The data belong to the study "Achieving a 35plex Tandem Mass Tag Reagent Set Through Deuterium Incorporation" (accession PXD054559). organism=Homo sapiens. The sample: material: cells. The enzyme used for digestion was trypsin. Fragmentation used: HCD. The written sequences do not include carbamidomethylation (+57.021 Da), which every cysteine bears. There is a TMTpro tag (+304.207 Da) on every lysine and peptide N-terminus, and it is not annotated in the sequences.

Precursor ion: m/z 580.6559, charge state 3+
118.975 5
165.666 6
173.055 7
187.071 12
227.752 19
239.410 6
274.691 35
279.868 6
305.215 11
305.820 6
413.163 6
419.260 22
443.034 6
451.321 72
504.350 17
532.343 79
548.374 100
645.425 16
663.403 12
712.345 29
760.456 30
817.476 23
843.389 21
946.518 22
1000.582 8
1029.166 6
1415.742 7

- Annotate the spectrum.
  - 451.32: y1 +K
- 548.37: y2 +P
- 274.69: y2^2
- 663.40: y3 +D
- 419.26: b2 +GG
- 532.34: b3 +I
- 645.43: b4 +L
- 760.46: b5 +D
- 817.48: b6 +G
- 946.52: b7 +E
- 504.35: a3
- 173.06: internal DG
- 187.07: internal GE
- 305.22: cleaved tag

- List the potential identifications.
  #1 GGILDGEMDPK 0.99

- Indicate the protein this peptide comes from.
  CREB-regulated transcription coactivator 2 (CRTC2, Q53ET0), residues 202 to 212.

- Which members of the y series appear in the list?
  y1, y2 and y3.